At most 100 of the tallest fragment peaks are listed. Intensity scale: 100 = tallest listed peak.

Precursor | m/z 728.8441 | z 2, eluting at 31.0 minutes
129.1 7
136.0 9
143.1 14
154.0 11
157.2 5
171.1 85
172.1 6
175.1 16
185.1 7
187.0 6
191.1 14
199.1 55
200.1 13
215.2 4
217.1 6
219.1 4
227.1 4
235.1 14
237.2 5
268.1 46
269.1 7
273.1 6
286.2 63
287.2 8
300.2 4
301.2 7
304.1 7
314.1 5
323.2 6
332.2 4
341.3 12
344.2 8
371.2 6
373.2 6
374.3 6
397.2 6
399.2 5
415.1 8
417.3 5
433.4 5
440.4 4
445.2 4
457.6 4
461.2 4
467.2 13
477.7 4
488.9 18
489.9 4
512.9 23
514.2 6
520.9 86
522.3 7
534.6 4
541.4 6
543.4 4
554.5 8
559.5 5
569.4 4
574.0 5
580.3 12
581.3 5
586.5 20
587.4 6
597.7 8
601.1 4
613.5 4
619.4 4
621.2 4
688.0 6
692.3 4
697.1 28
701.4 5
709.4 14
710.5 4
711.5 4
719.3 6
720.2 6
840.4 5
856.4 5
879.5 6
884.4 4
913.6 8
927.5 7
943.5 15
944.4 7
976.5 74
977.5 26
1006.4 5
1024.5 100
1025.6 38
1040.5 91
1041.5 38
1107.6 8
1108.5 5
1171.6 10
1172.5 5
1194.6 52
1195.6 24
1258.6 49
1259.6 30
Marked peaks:
175.1: y1 +R
304.1: y2 +E
467.2: y3 +Y
580.3: y4 +L
709.4: y5 +E
856.4: y6 +M(+15.99)
943.5: y7 +S
1040.5: y8 +P
520.9: y8++
1171.6: y9 +M
586.5: y9++
1258.6: y10 +S
199.1: b2 +VV
286.2: b3 +S
417.3: b4 +M
514.2: b5 +P
157.2: y1-H2O
268.1: b3-H2O
399.2: b4-H2O
171.1: a2
136.0: immonium Y
581.3: y4 iso1
710.5: y5 iso1
944.4: y7 iso1
1041.5: y8 iso1
1172.5: y9 iso1
1259.6: y10 iso1
Best match: VVSMPSM(+15.99)ELYER
Confidence: 0.95
Also possible: nothing close
Modified residues: oxidation on M7
Formula: C62H101N15O21S2
Intensity explained: 48%
Organism: Ruminiclostridium cellulolyticum
Precursor neutral mass: 1455.674 Da

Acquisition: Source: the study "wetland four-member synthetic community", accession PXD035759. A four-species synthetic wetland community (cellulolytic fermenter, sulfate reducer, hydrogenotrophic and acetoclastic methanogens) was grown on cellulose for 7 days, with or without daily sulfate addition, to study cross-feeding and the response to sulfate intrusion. The sample: organism: Ruminiclostridium cellulolyticum + Desulfovibrio vulgaris + Methanospirillum hungatei + Methanosaeta concilii; strain: H10 + Hildenborough + JF-1 + GP6; material: cells (quad-culture cell pellet); medium: modified VM medium with 10 g/L cellulose. Enzyme: trypsin. Measured on LTQ Orbitrap Elite (HCD). Fragment tolerance: 0.5 m/z.